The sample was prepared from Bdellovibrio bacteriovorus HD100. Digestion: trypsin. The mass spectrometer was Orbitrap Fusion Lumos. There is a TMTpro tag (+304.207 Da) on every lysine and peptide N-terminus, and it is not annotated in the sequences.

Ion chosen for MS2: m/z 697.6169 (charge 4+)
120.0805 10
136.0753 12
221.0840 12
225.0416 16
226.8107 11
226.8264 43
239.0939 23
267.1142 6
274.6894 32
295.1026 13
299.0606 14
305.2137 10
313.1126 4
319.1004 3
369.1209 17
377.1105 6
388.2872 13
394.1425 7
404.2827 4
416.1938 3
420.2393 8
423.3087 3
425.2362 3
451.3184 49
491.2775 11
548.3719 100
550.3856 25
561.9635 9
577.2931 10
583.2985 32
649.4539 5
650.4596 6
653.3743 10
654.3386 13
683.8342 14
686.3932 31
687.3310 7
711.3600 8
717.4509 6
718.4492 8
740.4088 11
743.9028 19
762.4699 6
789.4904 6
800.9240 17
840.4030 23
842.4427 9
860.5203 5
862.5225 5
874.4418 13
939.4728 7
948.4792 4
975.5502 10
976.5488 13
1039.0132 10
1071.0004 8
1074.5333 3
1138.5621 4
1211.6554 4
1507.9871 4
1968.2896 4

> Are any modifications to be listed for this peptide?
Yes. What should be reported: oxidation on M10.

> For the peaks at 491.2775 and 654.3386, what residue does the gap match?
Difference 163.0611, in line with tyrosine (Y) (residue mass 163.0633).

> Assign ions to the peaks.
120.0805 is imm. F, 136.0753 is imm. Y, 274.6894 is y(2)(2+), 305.2137 is tag ion, 377.1105 is int(DNM[Oxidation]), 394.1425 is int(FMD), 420.2393 is b(1), 451.3184 is y(1), 491.2775 is b(2), 548.3719 is y(2), 654.3386 is b(3), 686.3932 is b(7)(2+), 711.3600 is b(4), 743.9028 is b(8)(2+), 762.4699 is y(4), 800.9240 is b(9)(2+), 840.4030 is b(5), 874.4418 is b(10)(2+), 939.4728 is b(6), 1071.0004 is b(13)(2+)

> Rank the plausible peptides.
DAYGEVKDNM[Oxidation]FMDVPK
Assignment confidence: 0.90
Competing matches: DAYGEVKDNMFM[Oxidation]DVPK (prob. 0.10)